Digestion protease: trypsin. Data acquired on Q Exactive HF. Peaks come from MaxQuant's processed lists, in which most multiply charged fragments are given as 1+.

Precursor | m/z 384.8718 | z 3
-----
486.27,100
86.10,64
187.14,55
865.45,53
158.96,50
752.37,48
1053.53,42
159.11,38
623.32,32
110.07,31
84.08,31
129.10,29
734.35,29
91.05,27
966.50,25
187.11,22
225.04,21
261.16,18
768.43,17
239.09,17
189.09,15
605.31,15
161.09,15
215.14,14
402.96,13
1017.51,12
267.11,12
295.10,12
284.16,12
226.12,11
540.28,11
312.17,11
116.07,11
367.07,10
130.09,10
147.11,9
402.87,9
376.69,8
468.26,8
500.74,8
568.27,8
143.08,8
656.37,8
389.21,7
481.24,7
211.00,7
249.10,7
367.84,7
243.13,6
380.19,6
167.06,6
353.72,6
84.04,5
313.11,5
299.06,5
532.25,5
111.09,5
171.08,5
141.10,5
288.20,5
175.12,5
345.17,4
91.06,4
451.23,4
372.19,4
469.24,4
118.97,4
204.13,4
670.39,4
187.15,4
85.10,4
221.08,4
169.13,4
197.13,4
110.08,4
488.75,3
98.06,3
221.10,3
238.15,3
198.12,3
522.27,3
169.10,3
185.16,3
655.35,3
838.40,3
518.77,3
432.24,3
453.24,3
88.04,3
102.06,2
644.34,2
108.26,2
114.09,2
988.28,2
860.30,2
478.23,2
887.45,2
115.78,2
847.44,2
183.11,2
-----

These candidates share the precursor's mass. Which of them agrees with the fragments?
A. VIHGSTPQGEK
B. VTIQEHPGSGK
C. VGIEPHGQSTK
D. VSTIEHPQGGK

It is D, VSTIEHPQGGK.

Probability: 99%
Interpreted peaks: 147.11 -> y1 | 204.13 -> y2 | 261.16 -> y3 | 389.21 -> y4 | 486.27 -> y5 | 623.32 -> y6 | 312.17 -> y6^2+ | 752.37 -> y7 | 376.69 -> y7^2+ | 865.45 -> y8 | 966.50 -> y9 | 1053.53 -> y10 | 187.11 -> b2 | 129.10 -> y1-H2O | 130.09 -> y1-NH3 | 372.19 -> y4-NH3 | 469.24 -> y5-NH3 | 734.35 -> y7-H2O | 847.44 -> y8-H2O | 169.10 -> b2-H2O | 159.11 -> a2 | 161.09 -> ST-CO internal | 171.08 -> ST-H2O internal | 187.14 -> TI-CO internal | 189.09 -> ST internal | 197.13 -> TI-H2O internal | 198.12 -> PQ-CO internal | 215.14 -> TI internal | 226.12 -> PQ internal | 243.13 -> IE internal | 249.10 -> EH-H2O internal | 267.11 -> EH internal | 380.19 -> IEH internal | 481.24 -> TIEH internal | 84.04 -> imm. E-H2O | 84.08 -> imm. K-NH3 | 86.10 -> imm. L/I | 102.06 -> imm. E | 110.07 -> imm. H